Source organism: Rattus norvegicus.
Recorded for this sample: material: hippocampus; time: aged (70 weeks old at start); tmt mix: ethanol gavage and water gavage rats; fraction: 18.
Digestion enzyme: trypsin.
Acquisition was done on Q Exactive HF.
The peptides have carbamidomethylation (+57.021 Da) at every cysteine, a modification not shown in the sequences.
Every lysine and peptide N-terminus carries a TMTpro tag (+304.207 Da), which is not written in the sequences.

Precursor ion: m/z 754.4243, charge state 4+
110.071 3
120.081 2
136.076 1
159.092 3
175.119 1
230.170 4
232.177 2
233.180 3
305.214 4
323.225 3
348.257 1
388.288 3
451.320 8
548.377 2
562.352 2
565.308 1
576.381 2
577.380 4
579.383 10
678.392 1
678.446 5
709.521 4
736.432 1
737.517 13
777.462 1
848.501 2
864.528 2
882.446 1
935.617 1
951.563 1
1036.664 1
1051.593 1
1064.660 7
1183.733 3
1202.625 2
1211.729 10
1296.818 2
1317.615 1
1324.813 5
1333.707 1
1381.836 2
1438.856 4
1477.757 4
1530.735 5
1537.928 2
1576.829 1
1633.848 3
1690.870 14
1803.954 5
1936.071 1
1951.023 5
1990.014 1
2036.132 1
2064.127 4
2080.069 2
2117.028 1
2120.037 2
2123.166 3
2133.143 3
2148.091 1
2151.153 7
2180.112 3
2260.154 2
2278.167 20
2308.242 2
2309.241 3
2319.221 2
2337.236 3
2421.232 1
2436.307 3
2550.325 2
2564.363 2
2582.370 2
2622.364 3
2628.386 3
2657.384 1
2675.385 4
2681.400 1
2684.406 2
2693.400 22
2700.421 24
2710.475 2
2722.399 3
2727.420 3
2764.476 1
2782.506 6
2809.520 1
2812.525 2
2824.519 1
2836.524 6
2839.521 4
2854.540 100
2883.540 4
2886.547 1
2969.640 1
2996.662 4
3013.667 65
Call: not identified
Precursor neutral mass: 3013.668 Da